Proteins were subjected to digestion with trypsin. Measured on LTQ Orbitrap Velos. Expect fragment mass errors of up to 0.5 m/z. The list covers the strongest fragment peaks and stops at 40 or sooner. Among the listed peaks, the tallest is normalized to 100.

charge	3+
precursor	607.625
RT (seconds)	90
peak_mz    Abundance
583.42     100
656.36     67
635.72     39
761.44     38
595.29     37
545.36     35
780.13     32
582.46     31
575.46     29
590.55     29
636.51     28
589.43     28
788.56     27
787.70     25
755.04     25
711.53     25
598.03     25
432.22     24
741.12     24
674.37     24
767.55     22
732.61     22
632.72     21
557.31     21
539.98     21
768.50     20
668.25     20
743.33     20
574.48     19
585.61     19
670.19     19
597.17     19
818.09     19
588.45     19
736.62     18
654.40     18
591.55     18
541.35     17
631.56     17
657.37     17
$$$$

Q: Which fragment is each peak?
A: y(3) +QER at 432.22; y(4) +L at 545.36; y(5) +E at 674.37; y(6) +S at 761.44; y(9)^2+ +GM[Oxidation]L at 539.98; y(10)^2+ +S at 583.42; y(15)^2+ at 818.09; b(6) at 557.31; b(7) +V at 656.36; b(12)^2+ or y(10)-H2O^2+ at 574.48; b(8) or y(6)-H2O at 743.33

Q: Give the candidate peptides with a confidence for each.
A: GEVAEAVSGM[Oxidation]LSELQER (99%)

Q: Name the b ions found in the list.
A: b6 and b7.